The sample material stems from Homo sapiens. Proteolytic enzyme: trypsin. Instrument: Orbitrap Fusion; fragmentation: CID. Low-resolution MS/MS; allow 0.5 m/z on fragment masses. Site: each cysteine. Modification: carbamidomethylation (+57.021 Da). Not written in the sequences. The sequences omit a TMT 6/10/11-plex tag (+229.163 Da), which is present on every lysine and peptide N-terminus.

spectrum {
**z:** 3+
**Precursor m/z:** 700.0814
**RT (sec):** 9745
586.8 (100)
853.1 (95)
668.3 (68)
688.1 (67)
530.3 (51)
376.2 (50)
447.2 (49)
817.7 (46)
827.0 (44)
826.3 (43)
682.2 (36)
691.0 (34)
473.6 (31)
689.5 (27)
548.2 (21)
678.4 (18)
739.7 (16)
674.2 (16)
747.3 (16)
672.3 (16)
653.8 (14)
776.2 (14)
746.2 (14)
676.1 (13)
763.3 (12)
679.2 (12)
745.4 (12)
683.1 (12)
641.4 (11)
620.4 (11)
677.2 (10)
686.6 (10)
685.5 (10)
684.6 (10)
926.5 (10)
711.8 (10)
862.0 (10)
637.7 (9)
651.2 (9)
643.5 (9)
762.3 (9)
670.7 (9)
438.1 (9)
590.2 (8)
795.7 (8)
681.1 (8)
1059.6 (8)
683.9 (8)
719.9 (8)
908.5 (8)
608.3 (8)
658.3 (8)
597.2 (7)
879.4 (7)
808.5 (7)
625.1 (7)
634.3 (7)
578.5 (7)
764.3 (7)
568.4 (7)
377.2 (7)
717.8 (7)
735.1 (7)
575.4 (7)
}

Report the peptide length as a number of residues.
15 residues.

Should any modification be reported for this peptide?
No.

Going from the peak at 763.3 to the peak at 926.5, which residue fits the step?
The observed gap, 163.2, agrees with the residue mass of tyrosine (Y), 163.1.

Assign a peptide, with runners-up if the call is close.
  SALFNLALLYSQTAK [0.99]

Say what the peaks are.
y1 (376.2); y1 M+1 (377.2); y2 (447.2); b7(2+) (473.6); b8(2+) (530.3); y3 (548.2); b9(2+) (586.8); y4-H2O (658.3); b10(2+) (668.3); b11(2+) (711.8); b5-NH3 or y5-H2O (745.4); b5 (762.3); y5 (763.3); y5 M+1 (764.3); b12(2+) (776.2); b13(2+) (826.3); b14-H2O(2+) (853.1); b14(2+) (862.0); y6 (926.5); b8 (1059.6)

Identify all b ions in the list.
b5, b7, b8, b9, b10, b11, b12, b13 and b14.